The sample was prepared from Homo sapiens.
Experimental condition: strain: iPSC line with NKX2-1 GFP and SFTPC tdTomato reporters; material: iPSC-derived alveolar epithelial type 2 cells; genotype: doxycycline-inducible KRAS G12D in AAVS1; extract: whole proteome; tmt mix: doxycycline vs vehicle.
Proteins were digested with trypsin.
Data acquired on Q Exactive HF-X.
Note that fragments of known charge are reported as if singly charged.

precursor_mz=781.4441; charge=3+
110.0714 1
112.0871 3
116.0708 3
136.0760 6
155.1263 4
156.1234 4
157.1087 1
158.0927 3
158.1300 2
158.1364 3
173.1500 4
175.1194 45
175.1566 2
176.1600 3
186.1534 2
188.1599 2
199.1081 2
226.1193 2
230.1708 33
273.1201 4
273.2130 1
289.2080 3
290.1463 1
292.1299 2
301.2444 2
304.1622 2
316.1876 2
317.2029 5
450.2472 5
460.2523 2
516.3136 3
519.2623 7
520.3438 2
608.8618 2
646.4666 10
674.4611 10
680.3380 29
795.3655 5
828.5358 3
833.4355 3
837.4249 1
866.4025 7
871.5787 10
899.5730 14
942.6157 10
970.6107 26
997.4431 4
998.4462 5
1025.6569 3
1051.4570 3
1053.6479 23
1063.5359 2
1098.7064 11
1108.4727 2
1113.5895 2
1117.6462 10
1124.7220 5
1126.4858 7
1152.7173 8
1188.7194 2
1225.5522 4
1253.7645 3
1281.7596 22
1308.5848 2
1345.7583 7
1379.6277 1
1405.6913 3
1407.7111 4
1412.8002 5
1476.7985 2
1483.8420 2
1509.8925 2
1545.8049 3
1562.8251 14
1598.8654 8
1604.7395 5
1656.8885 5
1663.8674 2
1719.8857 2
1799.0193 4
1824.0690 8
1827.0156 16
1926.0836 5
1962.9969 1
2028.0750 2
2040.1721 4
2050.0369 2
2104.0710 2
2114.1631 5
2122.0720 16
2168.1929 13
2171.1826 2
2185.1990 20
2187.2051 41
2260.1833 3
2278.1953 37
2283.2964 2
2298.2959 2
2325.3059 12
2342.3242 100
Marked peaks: immonium R-NH3 (112.0871) | y1-H2O (157.1087) | y1-NH3 (158.0927) | y1 (175.1194) | tag ion (230.1708) | a1 (289.2080) | y2 (304.1622) | b1 (317.2029) | y4 (516.3136) | b3 (519.2623) | y7 (833.4355) | b7 (1509.8925) | a10 (1799.0193) | y11 (1824.0690) | b10 (1827.0156) | b11 (1926.0836) | b13 (2168.1929) | precursor (2342.3242)
Hits:
1. (tmt)-SSDK(tmt)FK(tmt)ETSEVLER: high
Error: +0.3 ppm; Backbone bonds with an ion: 7 of 13; Protein's organism: Homo sapiens